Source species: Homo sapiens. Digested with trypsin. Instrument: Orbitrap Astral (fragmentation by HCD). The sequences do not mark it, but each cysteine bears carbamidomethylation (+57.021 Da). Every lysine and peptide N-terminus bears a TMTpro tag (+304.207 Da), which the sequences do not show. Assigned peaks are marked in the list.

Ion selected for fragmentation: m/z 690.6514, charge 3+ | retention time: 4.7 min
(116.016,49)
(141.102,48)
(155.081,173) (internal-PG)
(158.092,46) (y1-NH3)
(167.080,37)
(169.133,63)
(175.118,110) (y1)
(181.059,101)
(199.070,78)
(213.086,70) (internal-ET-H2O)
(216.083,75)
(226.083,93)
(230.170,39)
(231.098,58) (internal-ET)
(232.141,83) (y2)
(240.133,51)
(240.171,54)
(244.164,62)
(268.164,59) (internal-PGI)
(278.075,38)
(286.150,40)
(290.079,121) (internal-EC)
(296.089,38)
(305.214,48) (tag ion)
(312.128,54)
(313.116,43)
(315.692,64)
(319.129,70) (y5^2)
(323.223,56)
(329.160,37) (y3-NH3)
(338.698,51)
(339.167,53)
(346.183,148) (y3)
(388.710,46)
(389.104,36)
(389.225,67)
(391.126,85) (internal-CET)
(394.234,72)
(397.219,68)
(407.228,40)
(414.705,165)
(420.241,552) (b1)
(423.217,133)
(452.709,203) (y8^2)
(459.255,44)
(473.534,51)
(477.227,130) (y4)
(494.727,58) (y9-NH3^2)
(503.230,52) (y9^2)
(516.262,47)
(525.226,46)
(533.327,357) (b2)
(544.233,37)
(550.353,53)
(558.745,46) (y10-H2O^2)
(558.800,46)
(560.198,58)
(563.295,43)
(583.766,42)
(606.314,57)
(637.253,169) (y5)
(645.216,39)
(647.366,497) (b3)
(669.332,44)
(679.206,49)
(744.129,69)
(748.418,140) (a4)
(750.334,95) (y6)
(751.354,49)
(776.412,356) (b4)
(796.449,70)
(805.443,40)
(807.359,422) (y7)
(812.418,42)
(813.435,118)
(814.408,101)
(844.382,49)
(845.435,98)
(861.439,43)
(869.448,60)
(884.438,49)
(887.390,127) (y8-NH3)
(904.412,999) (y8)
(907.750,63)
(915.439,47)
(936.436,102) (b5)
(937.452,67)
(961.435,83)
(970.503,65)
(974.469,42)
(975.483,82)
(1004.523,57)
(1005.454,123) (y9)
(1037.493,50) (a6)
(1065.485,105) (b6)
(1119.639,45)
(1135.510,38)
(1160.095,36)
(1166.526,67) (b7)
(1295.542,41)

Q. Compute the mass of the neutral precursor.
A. 2068.932 Da, found by subtracting 1.00728 from the m/z and multiplying the difference by 3.

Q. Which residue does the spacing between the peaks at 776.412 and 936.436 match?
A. The gap equals 160.024 and corresponds to cysteine (C) with carbamidomethylation, which has a residue mass of 160.031.

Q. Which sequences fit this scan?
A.
* DINECETPGICMNGR (confidence 99%)